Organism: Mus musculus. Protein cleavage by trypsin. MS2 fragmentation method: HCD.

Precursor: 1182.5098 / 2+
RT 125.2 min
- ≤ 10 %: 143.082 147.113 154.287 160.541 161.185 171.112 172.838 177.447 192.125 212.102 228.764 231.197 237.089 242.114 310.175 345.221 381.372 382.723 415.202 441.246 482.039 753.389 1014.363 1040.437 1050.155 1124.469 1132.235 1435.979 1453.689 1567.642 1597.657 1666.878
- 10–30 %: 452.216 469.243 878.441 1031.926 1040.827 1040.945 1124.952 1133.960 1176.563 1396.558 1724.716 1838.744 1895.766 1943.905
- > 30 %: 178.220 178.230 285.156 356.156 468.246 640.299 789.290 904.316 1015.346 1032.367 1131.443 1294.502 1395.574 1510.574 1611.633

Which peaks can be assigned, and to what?
y1 at 147.113 | b2 at 171.112 | internal NP at 212.102 | internal PSG at 242.114 | b3 at 285.156 | y2 at 310.175 | internal NPSG at 356.156 | a5 at 441.246 | b5-17 at 452.216 | y4 at 468.246 | b5 at 469.243 | b7 at 640.299 | b8 at 753.389 | y7 at 789.290 | y8 at 904.316 | y9-18 at 1014.363 | y9-17 at 1015.346 | y19-17^2+ at 1031.926 | y9 at 1032.367 | y19^2+ at 1040.437 | y21-17^2+ at 1124.469 | y10 at 1131.443 | y11 at 1294.502 | y12 at 1395.574 | y13 at 1510.574 | y14 at 1611.633 | b16 at 1724.716 | y16 at 1838.744 | y17 at 1895.766

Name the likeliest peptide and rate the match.
VANPSGNLTDTYVQDC(+45.99)GDGTYK, probability 99%

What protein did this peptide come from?
Filamin-A (Flna, Q8BTM8), residues 1297 to 1318.